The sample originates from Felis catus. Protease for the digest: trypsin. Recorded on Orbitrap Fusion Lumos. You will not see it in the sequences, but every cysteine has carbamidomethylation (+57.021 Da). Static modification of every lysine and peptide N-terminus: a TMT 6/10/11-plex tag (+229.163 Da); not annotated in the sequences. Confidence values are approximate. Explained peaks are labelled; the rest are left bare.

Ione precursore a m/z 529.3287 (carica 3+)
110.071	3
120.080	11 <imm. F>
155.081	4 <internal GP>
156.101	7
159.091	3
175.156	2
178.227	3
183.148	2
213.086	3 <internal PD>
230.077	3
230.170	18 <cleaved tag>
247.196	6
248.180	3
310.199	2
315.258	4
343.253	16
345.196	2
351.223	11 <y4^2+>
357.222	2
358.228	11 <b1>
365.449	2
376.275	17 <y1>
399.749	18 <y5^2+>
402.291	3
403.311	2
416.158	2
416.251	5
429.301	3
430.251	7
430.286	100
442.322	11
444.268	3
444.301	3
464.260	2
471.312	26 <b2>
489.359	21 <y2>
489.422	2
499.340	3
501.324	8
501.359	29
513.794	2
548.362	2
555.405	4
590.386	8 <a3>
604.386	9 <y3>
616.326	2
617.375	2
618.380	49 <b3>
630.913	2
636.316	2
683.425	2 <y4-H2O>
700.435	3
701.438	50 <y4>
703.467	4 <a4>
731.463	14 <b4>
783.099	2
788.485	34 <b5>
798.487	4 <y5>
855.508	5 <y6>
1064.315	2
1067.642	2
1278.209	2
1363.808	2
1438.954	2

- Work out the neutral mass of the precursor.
  (m/z − 1.00728) × 3 = 1584.964 Da.

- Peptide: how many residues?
  Residue count: 10.

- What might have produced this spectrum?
  QIFIGPPDIK
Match confidence: 99%

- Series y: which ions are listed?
  y1, y2, y3, y4, y5 and y6.

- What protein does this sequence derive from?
  AAA+ ATPase domain-containing protein (AFG3L2, A0ABI7W9F3), residues 473 to 482.

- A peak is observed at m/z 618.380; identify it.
  The annotation at m/z 618.380 is b3, which stands for the first 3 residues (QIF), charge 1+.

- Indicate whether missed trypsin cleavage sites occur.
  No missed cleavages.